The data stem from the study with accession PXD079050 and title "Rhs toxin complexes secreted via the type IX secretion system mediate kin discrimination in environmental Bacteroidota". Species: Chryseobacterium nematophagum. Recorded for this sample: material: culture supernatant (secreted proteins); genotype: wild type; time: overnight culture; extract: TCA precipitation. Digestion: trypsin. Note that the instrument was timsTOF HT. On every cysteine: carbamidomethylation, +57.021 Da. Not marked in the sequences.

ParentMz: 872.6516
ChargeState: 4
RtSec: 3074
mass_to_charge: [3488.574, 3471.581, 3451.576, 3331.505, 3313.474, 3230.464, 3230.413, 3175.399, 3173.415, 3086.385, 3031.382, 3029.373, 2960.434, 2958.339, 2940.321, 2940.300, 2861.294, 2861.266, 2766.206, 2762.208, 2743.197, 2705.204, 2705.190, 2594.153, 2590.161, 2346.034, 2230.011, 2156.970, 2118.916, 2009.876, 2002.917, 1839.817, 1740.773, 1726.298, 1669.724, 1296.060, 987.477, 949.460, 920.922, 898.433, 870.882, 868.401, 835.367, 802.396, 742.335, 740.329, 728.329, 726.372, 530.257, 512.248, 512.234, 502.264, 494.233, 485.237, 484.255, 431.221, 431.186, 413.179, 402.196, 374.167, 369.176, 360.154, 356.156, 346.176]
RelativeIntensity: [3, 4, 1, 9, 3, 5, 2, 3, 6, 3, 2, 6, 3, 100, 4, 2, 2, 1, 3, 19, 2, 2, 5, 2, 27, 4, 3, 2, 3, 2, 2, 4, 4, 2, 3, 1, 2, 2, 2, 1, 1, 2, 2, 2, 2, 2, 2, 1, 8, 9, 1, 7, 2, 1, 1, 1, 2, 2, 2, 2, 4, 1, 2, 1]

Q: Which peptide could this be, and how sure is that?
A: GVTGSGAPVGDPFDIDYVAHEMGHQ[Deamidated]FGANHTFR
Confidence: 85%
Also possible: nothing close

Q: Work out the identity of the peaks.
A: [(2958.339, "y26"), (2590.161, "y22"), (2762.208, "y24"), (3331.505, "y31"), (512.248, "b7-H2O"), (530.257, "b7"), (502.264, "a7"), (3173.415, "y29"), (3029.373, "y27"), (2705.190, "y23"), (2346.034, "y20"), (1839.817, "y16"), (1740.773, "y15"), (369.176, "internal-PVGD"), (2940.321, "y26-H2O"), (1669.724, "y14"), (3313.474, "b32"), (3086.385, "y28"), (802.396, "y7"), (402.196, "b5"), (3230.413, "y30"), (835.367, "y14^2"), (949.460, "y8"), (2002.917, "y17"), (868.401, "parent-NH3^4"), (2743.197, "b27"), (726.372, "b9"), (870.882, "y15^2"), (898.433, "b11"), (2861.266, "y25"), (360.154, "internal-DPF")]

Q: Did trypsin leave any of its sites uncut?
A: No site was missed.